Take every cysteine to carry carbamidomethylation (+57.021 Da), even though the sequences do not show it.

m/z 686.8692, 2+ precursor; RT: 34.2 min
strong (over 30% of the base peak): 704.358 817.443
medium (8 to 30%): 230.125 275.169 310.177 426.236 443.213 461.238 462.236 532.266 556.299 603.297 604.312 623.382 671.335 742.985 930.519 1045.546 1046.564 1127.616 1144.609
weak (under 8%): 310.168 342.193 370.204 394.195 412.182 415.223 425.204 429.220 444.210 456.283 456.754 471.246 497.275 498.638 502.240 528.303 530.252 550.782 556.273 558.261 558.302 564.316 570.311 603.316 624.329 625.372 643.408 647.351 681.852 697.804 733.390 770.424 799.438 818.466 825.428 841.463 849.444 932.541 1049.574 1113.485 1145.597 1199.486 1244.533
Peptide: EVVDLLTAAADGAK [99%]
Modified residues: none
Explained intensity: 57%
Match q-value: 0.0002
Residues the ladder does not order: E1-V2, A10-D11, G12-K14
Labelled peaks: 275.169 (y_3); 461.238 (y_5); 532.266 (y_6); 603.316 (y_7); 704.358 (y_8); 817.443 (y_9); 930.519 (y_10); 1045.546 (y_11); 1144.609 (y_12); 443.213 (b_4); 556.299 (b_5); 770.424 (b_7); 841.463 (b_8); 444.210 (y_5-NH3); 799.438 (y_9-H2O); 456.754 (y_10-H2O++); 1127.616 (y_12-NH3); 310.177 (b_3-H2O); 425.204 (b_4-H2O); 528.303 (a_5)

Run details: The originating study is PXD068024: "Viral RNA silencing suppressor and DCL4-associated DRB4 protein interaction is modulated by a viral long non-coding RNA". The material is from Nicotiana benthamiana. Recorded for this sample: material: leaf; treatment: TurboID-EYFP-p14 (bait); extract: streptavidin enrichment of biotinylated proteins; dose: 200 µM biotin; time: 40 h post-infiltration plus 6 h biotin; method: timsTOF Pro 2, DDA. Protease used: trypsin.